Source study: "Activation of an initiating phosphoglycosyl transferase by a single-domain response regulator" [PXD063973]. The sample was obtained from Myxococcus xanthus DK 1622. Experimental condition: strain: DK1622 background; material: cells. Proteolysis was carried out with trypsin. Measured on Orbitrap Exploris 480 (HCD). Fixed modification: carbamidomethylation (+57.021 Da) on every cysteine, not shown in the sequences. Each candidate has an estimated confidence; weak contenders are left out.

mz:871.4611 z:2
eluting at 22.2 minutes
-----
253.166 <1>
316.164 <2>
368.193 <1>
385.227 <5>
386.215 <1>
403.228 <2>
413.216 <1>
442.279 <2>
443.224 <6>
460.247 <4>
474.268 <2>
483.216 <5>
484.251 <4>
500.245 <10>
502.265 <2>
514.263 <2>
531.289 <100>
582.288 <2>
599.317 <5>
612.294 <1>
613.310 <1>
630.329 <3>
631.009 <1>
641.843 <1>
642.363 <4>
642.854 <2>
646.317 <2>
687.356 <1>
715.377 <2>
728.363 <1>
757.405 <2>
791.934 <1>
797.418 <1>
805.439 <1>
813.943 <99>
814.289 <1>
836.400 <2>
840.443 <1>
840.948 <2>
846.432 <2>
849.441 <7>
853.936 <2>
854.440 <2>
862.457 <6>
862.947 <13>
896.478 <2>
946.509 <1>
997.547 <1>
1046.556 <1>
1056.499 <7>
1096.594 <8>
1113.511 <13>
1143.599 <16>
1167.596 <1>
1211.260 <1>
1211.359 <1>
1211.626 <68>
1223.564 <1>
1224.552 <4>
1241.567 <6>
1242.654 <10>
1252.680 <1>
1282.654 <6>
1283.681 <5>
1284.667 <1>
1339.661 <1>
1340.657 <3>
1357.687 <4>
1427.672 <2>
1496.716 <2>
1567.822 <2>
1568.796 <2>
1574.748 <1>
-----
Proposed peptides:
* DLRDVPTVTVDAPSTR (prob. 0.99)
Molecular formula: C73H124N22O27; Monoisotopic mass: 1740.9006 Da; Organism: Myxococcus xanthus; Order not shown by the fragments: P13-T15
Fragment matches: y4 (460.247), y5 (531.289), y6 (646.317), y8 (846.432), y10 (1046.556), y11 (1143.599), y12 (1242.654), y13 (1357.687), y14(2+) (757.405), y15(2+) (813.943), b3 (385.227), b4 (500.245), b5 (599.317), b7 (797.418), b8 (896.478), b9 (997.547), b10 (1096.594), b11 (1211.626), b12 (1282.654), b12(2+) (641.843), b15 (1567.822), y4-NH3 (443.224), y5-NH3 (514.263), y7-NH3 (728.363), y13-H2O (1339.661), y13-NH3 (1340.657), y15-NH3(2+) (805.439), b3-NH3 (368.193), b4-NH3 (483.216), b5-NH3 (582.288), parent-H2O(2+) (862.457), parent-NH3(2+) (862.947)
Likely co-fragmented peptide: APFSVQGPEDDASPVAR (2+, m/z 871.92): b3 (316.164), y4 (442.279), b5 (502.265), y7 (715.377), y10 (1056.499), y11 (1113.511), y14 (1427.672), y15 (1574.748)